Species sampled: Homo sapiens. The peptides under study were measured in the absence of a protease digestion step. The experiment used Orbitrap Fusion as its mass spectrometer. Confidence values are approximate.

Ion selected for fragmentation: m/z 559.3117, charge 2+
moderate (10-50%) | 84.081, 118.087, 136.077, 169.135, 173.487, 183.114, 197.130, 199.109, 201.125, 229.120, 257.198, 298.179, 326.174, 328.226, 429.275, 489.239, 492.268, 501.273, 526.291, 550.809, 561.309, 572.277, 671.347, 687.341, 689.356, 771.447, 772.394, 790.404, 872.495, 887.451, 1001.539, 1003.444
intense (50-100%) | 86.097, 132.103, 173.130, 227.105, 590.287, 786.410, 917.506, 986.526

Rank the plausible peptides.
TVPEVYTPVL
Estimated confidence: 0.99

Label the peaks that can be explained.
immonium L/I at 86.097, y1 at 132.103, immonium Y at 136.077, internal VP-CO at 169.135, a2 at 173.130, b2-H2O at 183.114, internal VP at 197.130, internal TP at 199.109, b2 at 201.125, internal PE at 227.105, internal EV at 229.120, b3 at 298.179, internal VPE at 326.174, y3 at 328.226, y4 at 429.275, internal PEVY at 489.239, b5 at 526.291, internal PEVYT at 590.287, b6-H2O at 671.347, internal PEVYTP at 687.341, b6 at 689.356, b7-H2O at 772.394, b7 at 790.404, b8 at 887.451, y8 at 917.506, b9 at 986.526

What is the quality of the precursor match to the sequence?
The deviation from the calculated m/z of 559.3106 is +1.9 ppm.

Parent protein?
DNA-dependent protein kinase catalytic subunit (PRKDC, P78527), residues 426 to 435.